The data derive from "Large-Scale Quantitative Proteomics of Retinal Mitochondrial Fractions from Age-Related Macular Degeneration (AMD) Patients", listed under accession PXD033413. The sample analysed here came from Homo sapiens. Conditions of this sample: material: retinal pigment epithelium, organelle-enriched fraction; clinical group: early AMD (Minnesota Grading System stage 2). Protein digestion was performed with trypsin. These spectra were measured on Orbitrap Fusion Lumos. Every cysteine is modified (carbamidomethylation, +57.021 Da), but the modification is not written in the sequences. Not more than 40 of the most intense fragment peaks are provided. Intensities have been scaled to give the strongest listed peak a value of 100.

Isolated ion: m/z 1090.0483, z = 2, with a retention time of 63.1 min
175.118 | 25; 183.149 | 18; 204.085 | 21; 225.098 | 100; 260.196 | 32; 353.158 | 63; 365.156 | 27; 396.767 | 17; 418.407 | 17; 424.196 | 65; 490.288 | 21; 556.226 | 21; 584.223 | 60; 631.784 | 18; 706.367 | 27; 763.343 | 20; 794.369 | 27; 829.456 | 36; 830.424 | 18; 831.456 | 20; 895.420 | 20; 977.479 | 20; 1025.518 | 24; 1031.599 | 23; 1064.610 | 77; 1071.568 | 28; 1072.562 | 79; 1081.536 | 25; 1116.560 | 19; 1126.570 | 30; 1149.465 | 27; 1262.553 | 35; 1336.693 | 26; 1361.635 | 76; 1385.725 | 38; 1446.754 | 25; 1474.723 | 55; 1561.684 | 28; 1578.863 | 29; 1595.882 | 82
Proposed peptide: SHQACPITGYPTEVQHLIK
Posterior probability: 90%
Formula: C96H151N27O29S | Calculated monoisotopic mass: 2178.0892 Da | Mass error: -3.3 ppm | Intensity explained: 44% | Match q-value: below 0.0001 | From protein: Peroxisome assembly protein 12 (PEX12, O00623) | Taxon: Homo sapiens
Fragment annotation: b2 225.098; y2 260.196; b3 353.158; b4 424.196; b5 584.223; b7 794.369; b8 895.420; y9 1064.610; parent-NH3^2 1081.536; y12 1385.725; y14-NH3 1578.863; y14 1595.882